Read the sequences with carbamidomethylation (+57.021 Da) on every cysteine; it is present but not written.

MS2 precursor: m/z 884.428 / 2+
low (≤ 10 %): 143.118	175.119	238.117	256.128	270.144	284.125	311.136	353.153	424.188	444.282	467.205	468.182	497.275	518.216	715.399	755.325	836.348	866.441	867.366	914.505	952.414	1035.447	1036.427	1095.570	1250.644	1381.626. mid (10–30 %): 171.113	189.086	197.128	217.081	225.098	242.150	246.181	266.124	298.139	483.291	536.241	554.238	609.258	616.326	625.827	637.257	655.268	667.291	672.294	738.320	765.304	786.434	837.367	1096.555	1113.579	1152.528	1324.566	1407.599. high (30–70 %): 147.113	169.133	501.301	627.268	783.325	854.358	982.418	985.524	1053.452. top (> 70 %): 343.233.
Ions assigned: y_1+ = 147.113, y_2+ = 246.181, y_3+ = 343.233, y_4+ = 444.282, y_5+ = 501.301, y_6+ = 616.326, y_7+ = 715.399, y_8+ = 786.434, y_9+ = 914.505, y_10+ = 985.524, y_11+ = 1113.579, y_12+ = 1250.644, y_12++ = 625.827, b_2+ = 217.081, b_5+ = 518.216, b_6+ = 655.268, b_7+ = 783.325, b_8+ = 854.358, b_9+ = 982.418, b_10+ = 1053.452, b_11+ = 1152.528, b_13+ = 1324.566, y_5-H2O+ = 483.291, y_11-H2O+ = 1095.570, y_11-NH3+ = 1096.555, b_3-H2O+ = 298.139, b_6-H2O+ = 637.257, b_7-H2O+ = 765.304, b_8-H2O+ = 836.348, b_10-H2O+ = 1035.447, b_10-NH3+ = 1036.427, b_14-H2O+ = 1407.599, a_2+ = 189.086, a_6+ = 627.268, a_7+ = 755.325, int. AV-CO = 143.118, int. PV-CO = 169.133, int. AV = 171.113, int. PV = 197.128, int. SH = 225.098, int. GTP-H2O = 238.117, int. GTP = 256.128, int. HQ = 266.124, int. SHQ = 353.153, int. DSHQ = 468.182
Possible sequences:
  DTVDSHQAQAVDGTPVK, very high
Chemical formula: C73H118N22O29 | Calculated mass: 1766.8435 Da | Bond coverage: 13 of 16 | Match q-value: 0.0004 | Source protein: Hemocyanin/hexamerin middle domain-containing protein (g.21749, A0A1B6FNL6) | Position in protein: 355-371 | Measured neutral mass: 1766.841 Da | Order not fixed by the main ion series: D1-T2, V3-S5

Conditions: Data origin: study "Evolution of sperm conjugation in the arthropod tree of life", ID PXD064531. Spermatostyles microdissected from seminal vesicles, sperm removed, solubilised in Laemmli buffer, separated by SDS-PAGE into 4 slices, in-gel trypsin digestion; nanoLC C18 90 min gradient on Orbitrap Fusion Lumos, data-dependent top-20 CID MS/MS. Experimental condition: organism: Cuerna striata; material: spermatostyles (pooled from several males); extract: SDS-PAGE gel slice, in-gel tryptic digest; fraction: gel slice 2. Digestion: trypsin. Spectra from Orbitrap Fusion Lumos.